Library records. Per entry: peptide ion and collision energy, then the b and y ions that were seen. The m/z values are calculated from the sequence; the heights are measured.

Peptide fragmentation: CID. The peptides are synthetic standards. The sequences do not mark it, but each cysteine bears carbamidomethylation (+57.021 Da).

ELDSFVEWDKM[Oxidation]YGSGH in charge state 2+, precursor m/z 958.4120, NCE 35
300.130 <49> y3
357.152 <128> y4
358.161 <39> b3
445.193 <58> b4
520.215 <195> y5
548.729 <37> y9^2
592.261 <82> b5
613.251 <22> y10^2
625.290 <24> b10^2
662.785 <57> y11^2
667.250 <146> y6
691.330 <140> b6
736.319 <110> y12^2
779.835 <999> y13^2
780.340 <999> b12^2
795.345 <538> y7
820.372 <225> b7
837.349 <343> y14^2
893.891 <155> y15^2
910.372 <454> y8
1006.452 <115> b8
1096.452 <676> y9
1121.479 <165> b9
1225.494 <707> y10
1249.573 <67> b10
1324.563 <339> y11
1396.609 <84> b11
1471.631 <70> y12
1558.663 <26> y13
1559.672 <161> b12
1616.694 <49> b13
1673.690 <22> y14
1703.726 <60> b14
1760.747 <106> b15
1786.774 <1> y15

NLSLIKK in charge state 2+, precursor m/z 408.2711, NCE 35
147.113 <41> y1
228.134 <215> b2
251.192 <1> y4^2
275.208 <33> y2
294.708 <8> y5^2
315.166 <31> b3
335.218 <1> b6^2
351.250 <114> y6^2
388.292 <53> y3
428.250 <22> b4
501.376 <112> y4
541.334 <44> b5
588.408 <999> y5
669.429 <13> b6
701.492 <45> y6

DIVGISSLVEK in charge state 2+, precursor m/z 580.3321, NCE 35
229.118 <310> b2
276.155 <76> y2
288.174 <1> y5^2
328.187 <205> b3
375.224 <101> y3
385.208 <201> b4
388.232 <12> y7^2
466.277 <625> y9^2
488.308 <66> y4
498.292 <485> b5
522.819 <30> y10^2
575.340 <24> y5
585.324 <13> b6
662.372 <999> y6
672.356 <22> b7
775.456 <165> y7
785.440 <47> b8
832.477 <913> y8
884.509 <83> b9
931.546 <584> y9
1013.551 <68> b10
1044.630 <1> y10

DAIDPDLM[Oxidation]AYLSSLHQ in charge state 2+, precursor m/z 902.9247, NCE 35
284.135 <34> y2
300.155 <32> b3
397.219 <36> y3
415.182 <92> b4
484.251 <113> y4
512.235 <14> b5
533.255 <2> y9^2
571.283 <287> y5
589.797 <17> y10^2
627.262 <27> b6
647.311 <6> y11^2
684.367 <218> y6
695.837 <999> y12^2
740.346 <107> b7
753.351 <354> y13^2
809.893 <170> y14^2
829.890 <120> b15^2
845.411 <61> y15^2
847.431 <211> y7
887.382 <104> b8
918.468 <176> y8
958.419 <81> b9
1065.503 <233> y9
1121.482 <143> b10
1178.587 <75> y10
1234.566 <188> b11
1293.614 <31> y11
1321.598 <90> b12
1390.667 <478> y12
1408.630 <12> b13
1505.694 <206> y13
1521.714 <17> b14
1618.778 <3> y14
1658.773 <28> b15

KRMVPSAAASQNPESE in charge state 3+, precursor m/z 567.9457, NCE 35
235.092 <233> y2
258.160 <13> b4^2
285.203 <4> b2
306.686 <7> b5^2
350.202 <10> b6^2
364.135 <8> y3
385.721 <45> b7^2
416.244 <4> b3
421.239 <115> b8^2
456.758 <181> b9^2
461.188 <230> y4
500.274 <89> b10^2
515.312 <31> b4
575.231 <33> y5
612.365 <45> b5
621.325 <558> b12^2
669.851 <38> b13^2
699.397 <14> b6
703.289 <26> y6
734.372 <950> b14^2
770.434 <44> b7
777.888 <999> b15^2
787.367 <47> y15^2
790.321 <52> y7
841.471 <18> b8
861.358 <27> y8
912.508 <8> b9
932.396 <8> y9
999.540 <3> b10
1003.433 <1> y10
1090.465 <1> y11
1127.599 <1> b11
1187.517 <8> y12
1241.642 <1> b12
1338.695 <1> b13

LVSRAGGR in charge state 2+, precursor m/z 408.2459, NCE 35
175.119 <506> y1
213.160 <399> b2
232.140 <36> y2
258.654 <134> y5^2
264.169 <6> b5^2
289.162 <500> y3
300.192 <85> b3
302.170 <563> y6^2
321.190 <79> b7^2
351.704 <419> y7^2
360.199 <999> y4
456.293 <477> b4
516.300 <90> y5
527.330 <196> b5
584.352 <99> b6
603.332 <305> y6
641.373 <606> b7
702.401 <131> y7

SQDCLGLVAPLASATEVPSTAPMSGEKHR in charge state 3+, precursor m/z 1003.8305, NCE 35
285.161 <1> y4^2
312.178 <5> y2
331.125 <13> b3
357.188 <7> y6^2
440.273 <7> y3
471.235 <14> y8^2
491.155 <13> b4
506.753 <5> y9^2
557.277 <10> y10^2
569.315 <13> y4
604.240 <45> b5
626.337 <14> y5
649.320 <69> y12^2
661.261 <17> b6
698.854 <14> y13^2
713.369 <17> y6
763.375 <8> y14^2
774.345 <66> b7
813.899 <14> y15^2
844.409 <11> y7
849.417 <19> y16^2
873.413 <143> b8
892.933 <47> y17^2
941.462 <45> y8
944.451 <101> b9
1012.499 <6> y9
1033.520 <565> y20^2
1041.503 <8> b10
1069.039 <999> y21^2
1113.547 <8> y10
1118.573 <797> y22^2
1154.587 <15> b11
1175.115 <192> y23^2
1200.579 <6> y11
1203.626 <731> y24^2
1225.625 <10> b12
1260.168 <188> y25^2
1297.632 <49> y12
1312.657 <6> b13
1340.183 <97> y26^2
1349.657 <5> b27^2
1383.694 <7> b14
1396.700 <14> y13
1397.697 <186> y27^2
1418.186 <14> b28^2
1461.726 <2> y28^2
1484.741 <3> b15
1525.743 <5> y14
1613.784 <4> b16
1626.790 <5> y15
1697.828 <2> y16
1712.852 <18> b17
1784.860 <2> y17
1809.905 <3> b18
1855.897 <1> y18
1896.937 <1> b19
1997.985 <1> b20

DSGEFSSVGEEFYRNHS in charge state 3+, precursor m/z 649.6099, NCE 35
203.066 <29> b2
243.109 <5> y2
257.130 <1> y4^2
260.088 <7> b3
357.152 <2> y3
389.130 <66> b4
412.196 <3> y6^2
476.717 <15> y7^2
513.253 <5> y4
536.199 <46> b5
541.239 <50> y8^2
569.749 <146> y9^2
619.283 <56> y10^2
623.231 <48> b6
662.799 <125> y11^2
676.316 <126> y5
706.315 <313> y12^2
710.263 <7> b7
779.850 <999> y13^2
795.839 <1> b14^2
809.331 <11> b8
823.385 <5> y6
844.371 <134> y14^2
866.353 <13> b9
872.882 <811> y15^2
916.398 <17> y16^2
921.390 <56> b16^2
952.427 <2> y7
995.395 <1> b10
1081.470 <2> y8
1124.438 <1> b11
1138.491 <1> y9
1271.506 <1> b12

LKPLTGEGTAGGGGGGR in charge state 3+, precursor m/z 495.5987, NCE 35
145.085 <2> y3^2
170.123 <2> b3^2
175.119 <11> y1
202.106 <17> y5^2
230.617 <33> y6^2
232.140 <8> y2
242.186 <242> b2
259.128 <64> y7^2
277.189 <4> b5^2
289.162 <49> y3
294.646 <95> y8^2
305.700 <3> b6^2
339.239 <32> b3
345.170 <33> y9^2
346.183 <128> y4
370.221 <19> b7^2
398.732 <18> b8^2
403.205 <252> y5
438.202 <23> y11^2
449.256 <74> b9^2
452.323 <48> b4
460.226 <387> y6
466.713 <127> y12^2
484.774 <137> b10^2
513.285 <62> b11^2
517.237 <978> y13^2
517.248 <978> y7
541.796 <57> b12^2
553.371 <29> b5
570.306 <36> b13^2
573.779 <12> y14^2
588.285 <187> y8
598.817 <16> b14^2
610.392 <12> b6
622.305 <999> y15^2
627.328 <17> b15^2
655.839 <27> b16^2
686.352 <28> y16^2
689.333 <21> y9
739.435 <45> b7
746.354 <30> y10
796.456 <32> b8
875.397 <2> y11
897.504 <119> b9
932.418 <2> y12
968.541 <50> b10
1025.563 <16> b11
1033.466 <4> y13
1082.584 <4> b12
1139.605 <1> b13

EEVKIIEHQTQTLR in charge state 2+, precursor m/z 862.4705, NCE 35
259.092 <48> b2
288.203 <39> y2
358.161 <69> b3
389.251 <59> y3
421.237 <4> b7^2
442.241 <14> y7^2
486.256 <55> b4
506.762 <16> y8^2
517.309 <35> y4
563.304 <123> y9^2
599.340 <304> b5
618.357 <198> y5
619.846 <87> y10^2
668.349 <32> b11^2
712.424 <176> b6
733.428 <459> y12^2
746.416 <347> y6
775.415 <24> b13^2
797.949 <116> y13^2
841.467 <140> b7
883.474 <821> y7
978.525 <103> b8
1012.517 <863> y8
1106.584 <111> b9
1125.601 <999> y9
1207.632 <12> b10
1238.685 <527> y10
1335.690 <54> b11
1366.780 <47> y11
1436.738 <12> b12
1465.849 <4> y12
1549.822 <84> b13